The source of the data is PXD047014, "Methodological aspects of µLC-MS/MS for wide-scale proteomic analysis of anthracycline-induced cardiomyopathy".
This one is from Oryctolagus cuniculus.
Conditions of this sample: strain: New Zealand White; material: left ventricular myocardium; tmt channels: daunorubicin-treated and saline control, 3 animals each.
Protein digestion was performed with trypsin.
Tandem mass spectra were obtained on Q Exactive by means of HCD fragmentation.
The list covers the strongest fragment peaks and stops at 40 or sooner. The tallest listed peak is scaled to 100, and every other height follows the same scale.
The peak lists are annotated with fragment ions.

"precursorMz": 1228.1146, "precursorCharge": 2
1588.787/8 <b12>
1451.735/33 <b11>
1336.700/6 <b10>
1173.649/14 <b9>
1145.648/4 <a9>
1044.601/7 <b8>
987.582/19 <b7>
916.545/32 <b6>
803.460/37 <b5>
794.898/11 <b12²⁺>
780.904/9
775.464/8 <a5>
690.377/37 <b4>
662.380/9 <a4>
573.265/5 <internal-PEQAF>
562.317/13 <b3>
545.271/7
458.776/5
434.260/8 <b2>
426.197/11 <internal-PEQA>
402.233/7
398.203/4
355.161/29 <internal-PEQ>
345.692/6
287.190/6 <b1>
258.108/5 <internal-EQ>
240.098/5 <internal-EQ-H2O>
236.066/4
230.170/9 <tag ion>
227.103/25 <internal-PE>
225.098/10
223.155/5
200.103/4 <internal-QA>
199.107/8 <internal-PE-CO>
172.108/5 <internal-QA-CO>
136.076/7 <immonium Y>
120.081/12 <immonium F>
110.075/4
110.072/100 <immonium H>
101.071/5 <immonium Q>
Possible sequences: {"[TMT6plex]-GFQQILAGEYDHLPEQAFY": 0.99}
Backbone bonds with an ion: 12 of 18 | From protein: ATP synthase subunit beta (ATP5F1B, G1SQA8) | Species: Oryctolagus cuniculus | Precursor neutral mass: 2454.215 Da | Stretches of unproven order: L13-Y19